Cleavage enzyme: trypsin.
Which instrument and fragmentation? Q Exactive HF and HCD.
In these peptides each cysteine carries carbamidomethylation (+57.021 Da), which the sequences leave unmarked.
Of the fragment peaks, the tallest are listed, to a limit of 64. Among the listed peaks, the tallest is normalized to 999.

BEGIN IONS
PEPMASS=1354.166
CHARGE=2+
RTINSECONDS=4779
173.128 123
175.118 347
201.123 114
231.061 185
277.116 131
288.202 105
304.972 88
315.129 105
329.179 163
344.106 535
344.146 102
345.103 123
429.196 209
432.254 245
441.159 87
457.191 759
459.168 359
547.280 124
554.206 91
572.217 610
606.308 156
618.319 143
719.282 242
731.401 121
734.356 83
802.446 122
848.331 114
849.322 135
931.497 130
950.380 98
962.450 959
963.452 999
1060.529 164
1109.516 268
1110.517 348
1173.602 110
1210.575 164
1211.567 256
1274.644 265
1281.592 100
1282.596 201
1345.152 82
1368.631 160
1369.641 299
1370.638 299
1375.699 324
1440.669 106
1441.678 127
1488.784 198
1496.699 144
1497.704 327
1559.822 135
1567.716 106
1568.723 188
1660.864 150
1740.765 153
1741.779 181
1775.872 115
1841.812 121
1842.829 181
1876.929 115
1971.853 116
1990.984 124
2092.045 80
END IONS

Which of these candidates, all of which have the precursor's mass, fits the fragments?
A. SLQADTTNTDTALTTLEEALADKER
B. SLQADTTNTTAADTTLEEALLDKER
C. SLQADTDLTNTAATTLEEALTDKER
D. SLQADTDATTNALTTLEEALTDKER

A fits best.

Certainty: 99%
Ion assignments: 175.118: y1, 432.254: y3, 547.280: y4, 618.319: y5, 731.401: y6, 802.446: y7, 1060.529: y9, 1173.602: y10, 1274.644: y11, 1375.699: y12, 1488.784: y13, 1559.822: y14, 1660.864: y15, 1775.872: y16, 1876.929: y17, 1990.984: y18, 2092.045: y19, 201.123: b2, 329.179: b3, 173.128: a2, 1345.152: precursor-H2O 2+, 315.129: QAD internal